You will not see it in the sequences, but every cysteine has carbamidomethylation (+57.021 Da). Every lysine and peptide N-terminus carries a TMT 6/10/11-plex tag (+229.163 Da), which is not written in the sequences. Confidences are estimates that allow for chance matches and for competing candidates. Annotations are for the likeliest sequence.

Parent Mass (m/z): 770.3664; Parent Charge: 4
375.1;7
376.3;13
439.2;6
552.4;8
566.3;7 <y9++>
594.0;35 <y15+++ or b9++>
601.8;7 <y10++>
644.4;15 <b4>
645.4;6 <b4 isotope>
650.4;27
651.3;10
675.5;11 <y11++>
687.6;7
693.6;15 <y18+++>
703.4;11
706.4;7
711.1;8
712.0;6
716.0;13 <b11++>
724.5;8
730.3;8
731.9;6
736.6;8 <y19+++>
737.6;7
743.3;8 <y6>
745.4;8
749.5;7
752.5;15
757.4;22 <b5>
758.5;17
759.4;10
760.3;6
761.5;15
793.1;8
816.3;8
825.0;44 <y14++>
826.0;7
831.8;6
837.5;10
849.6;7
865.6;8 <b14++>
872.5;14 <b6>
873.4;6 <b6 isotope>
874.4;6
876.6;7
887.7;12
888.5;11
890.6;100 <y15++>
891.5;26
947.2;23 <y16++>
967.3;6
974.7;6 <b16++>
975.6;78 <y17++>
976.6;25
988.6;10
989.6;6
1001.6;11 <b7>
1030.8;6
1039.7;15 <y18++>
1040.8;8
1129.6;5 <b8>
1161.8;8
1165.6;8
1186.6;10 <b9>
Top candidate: VGEELDEQGIMLDAFAQEMDHTQSR (0.99)
Modifications: only the fixed ones
Molecular formula: C126[13C]4H205N34[15N]O47S2
Error: +3.0 ppm
Backbone bonds with an ion: 12 of 24
Species: Homo sapiens
Measured neutral mass: 3077.436 Da
Stretches of unproven order: V1-E4, L12-A14, Q17-M19, D20-R25

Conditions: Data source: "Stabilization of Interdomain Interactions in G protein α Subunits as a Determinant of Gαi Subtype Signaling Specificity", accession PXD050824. Sample species: Homo sapiens. Protein digestion was performed with trypsin. These are CID spectra acquired on Orbitrap Fusion. Fragment masses are of low resolution, good to about 0.5 m/z.